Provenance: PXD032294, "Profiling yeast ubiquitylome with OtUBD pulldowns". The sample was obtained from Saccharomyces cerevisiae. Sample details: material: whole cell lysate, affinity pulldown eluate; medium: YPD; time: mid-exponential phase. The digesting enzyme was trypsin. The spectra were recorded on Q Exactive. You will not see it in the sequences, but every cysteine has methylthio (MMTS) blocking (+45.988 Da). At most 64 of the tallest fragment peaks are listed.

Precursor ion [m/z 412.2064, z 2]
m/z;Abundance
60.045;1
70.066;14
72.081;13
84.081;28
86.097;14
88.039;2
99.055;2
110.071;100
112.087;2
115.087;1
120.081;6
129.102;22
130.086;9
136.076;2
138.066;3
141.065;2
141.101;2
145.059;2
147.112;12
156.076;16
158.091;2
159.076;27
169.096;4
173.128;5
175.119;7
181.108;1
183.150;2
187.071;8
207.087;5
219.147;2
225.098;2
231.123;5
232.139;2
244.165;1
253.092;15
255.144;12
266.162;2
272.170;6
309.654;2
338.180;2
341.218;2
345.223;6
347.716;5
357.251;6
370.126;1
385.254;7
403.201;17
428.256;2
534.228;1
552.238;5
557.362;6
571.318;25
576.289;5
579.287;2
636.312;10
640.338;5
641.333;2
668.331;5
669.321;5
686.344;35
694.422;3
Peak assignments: y1 +R at 175.12, y2 +P at 272.17, y3 +L at 385.25, y5 +GE at 571.32, y6 +N[Deamidated] at 686.34, b2 +HN[Deamidated] at 253.09, b5 +GEL at 552.24, y1-NH3 at 158.09, y2-NH3 at 255.14, y6-H2O at 668.33, y6-NH3 at 669.32, b5-H2O at 534.23, a2 at 225.10, precursor-H2O++ at 403.20, int GE-CO at 159.08, int GE at 187.07, Imm-P at 70.07, Imm-L/I at 86.10, Imm-H at 110.07, Imm-R-NH3 at 112.09
Assignment: HN[Deamidated]GELPR - very high
PTMs: deamidation on N2 | Molecular formula: C34H54N12O12 | Bonds covered: 5 of 6 | Measured neutral mass: 822.398 Da | Residues whose order the peaks leave open: G3-E4